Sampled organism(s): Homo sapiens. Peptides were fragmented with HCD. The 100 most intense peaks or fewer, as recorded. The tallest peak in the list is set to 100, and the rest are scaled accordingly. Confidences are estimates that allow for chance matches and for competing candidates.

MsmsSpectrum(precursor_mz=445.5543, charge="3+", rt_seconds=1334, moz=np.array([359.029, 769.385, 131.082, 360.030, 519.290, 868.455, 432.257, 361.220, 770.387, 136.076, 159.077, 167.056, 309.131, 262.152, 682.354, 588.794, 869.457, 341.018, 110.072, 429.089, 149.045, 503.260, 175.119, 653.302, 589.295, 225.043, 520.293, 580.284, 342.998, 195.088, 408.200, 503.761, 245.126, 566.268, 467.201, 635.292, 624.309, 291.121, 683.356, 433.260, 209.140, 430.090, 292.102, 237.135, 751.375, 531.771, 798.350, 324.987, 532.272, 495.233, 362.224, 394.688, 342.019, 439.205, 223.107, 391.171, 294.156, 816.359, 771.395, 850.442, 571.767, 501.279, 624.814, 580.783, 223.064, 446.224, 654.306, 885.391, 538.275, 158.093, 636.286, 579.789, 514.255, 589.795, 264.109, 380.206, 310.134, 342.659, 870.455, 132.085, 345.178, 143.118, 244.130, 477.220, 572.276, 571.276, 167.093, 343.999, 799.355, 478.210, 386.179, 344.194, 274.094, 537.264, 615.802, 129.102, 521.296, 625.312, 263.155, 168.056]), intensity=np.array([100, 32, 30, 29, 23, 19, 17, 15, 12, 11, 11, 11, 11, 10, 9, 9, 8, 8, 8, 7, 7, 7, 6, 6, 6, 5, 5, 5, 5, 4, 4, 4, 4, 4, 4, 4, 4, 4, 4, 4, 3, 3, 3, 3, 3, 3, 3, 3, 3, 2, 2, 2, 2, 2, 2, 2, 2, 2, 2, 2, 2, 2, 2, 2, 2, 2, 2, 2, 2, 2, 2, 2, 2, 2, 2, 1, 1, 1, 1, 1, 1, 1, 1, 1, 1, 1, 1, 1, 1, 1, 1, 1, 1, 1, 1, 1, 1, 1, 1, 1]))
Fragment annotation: 175.119 = y1, 262.152 = y2, 361.220 = y3, 432.257 = y4, 519.290 = y5, 682.354 = y6, 769.385 = y7, 868.455 = y8, 503.260 = y9^2+, 531.771 = y10^2+, 588.794 = y11^2+, 624.309 = y12^2+, 159.077 = b2, 467.201 = b5, 566.268 = b6, 653.302 = b7, 816.359 = b8, 158.093 = y1-NH3, 344.194 = y3-NH3, 501.279 = y5-H2O, 751.375 = y7-H2O, 850.442 = y8-H2O, 579.789 = y11-H2O^2+, 580.284 = y11-NH3^2+, 615.802 = y12-NH3^2+, 635.292 = b7-H2O, 798.350 = b8-H2O, 885.391 = b9-H2O, 571.767 = b12-H2O^2+, 131.082 = a2, 245.126 = a3, 439.205 = a5, 538.275 = a6, 167.093 = int GH-CO, 195.088 = int GH, 209.140 = int HV-CO, 237.135 = int HV, 294.156 = int GHV, 309.131 = int NGH, 345.178 = int SAVS, 408.200 = int NGHV, 110.072 = immonium H, 136.076 = immonium Y, 132.085 = a2 M+1, 263.155 = y2 M+1, 310.134 = int NGH M+1, 362.224 = y3 M+1, 433.260 = y4 M+1, 503.761 = y9^2+ M+1, 520.293 = y5 M+1, 521.296 = y5 M+2, 532.272 = y10^2+ M+1, 580.783 = y11-NH3^2+ M+1, 589.295 = y11^2+ M+1, 589.795 = y11^2+ M+2, 624.814 = y12^2+ M+1, 625.312 = y12^2+ M+2, 654.306 = b7 M+1, 683.356 = y6 M+1, 770.387 = y7 M+1, 771.395 = y7 M+2, 799.355 = b8-H2O M+1, 869.457 = y8 M+1, 870.455 = y8 M+2
Suggested sequence: SANGHVSYSAVSR
Reliability: very strong
Alternatives: n/a
PTMs: none
Formula: C55H87N19O20
Bonds covered: 12 of 12
Protein: Poliovirus receptor (PVR, P15151)
Position in protein: 391-403
Organism: Homo sapiens
Order not fixed by the main ion series: none